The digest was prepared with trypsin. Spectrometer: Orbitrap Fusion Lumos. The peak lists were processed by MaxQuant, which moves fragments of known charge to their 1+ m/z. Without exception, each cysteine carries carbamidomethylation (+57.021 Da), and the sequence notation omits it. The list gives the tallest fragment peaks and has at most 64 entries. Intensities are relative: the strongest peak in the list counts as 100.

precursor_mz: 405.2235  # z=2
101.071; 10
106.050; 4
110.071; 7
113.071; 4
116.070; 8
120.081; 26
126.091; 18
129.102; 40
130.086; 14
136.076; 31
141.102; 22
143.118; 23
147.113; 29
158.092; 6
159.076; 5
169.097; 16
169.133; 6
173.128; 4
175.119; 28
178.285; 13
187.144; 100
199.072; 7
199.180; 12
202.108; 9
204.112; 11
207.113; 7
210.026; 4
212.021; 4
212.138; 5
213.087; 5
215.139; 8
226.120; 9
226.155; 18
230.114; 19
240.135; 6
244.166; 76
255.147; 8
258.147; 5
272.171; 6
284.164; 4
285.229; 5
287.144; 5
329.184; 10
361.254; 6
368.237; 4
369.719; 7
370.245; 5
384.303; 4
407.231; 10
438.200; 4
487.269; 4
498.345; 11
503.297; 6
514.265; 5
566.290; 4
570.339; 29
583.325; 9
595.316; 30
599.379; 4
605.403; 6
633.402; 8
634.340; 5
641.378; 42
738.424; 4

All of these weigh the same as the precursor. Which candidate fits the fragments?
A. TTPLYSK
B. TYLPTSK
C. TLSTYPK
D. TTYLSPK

Result: C, TLSTYPK. The b and y ions that match come to 1 for A, 1 for B, 6 for C and 3 for D.

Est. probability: 90%
Peak identities: 147.113 is y(1), 244.166 is y(2), 407.231 is y(3), 595.316 is y(5), 215.139 is b(2), 566.290 is b(5), 129.102 is y(1)-18, 130.086 is y(1)-17, 226.155 is y(2)-18, 284.164 is b(3)-18, 187.144 is a(2), 136.076 is imm(Y)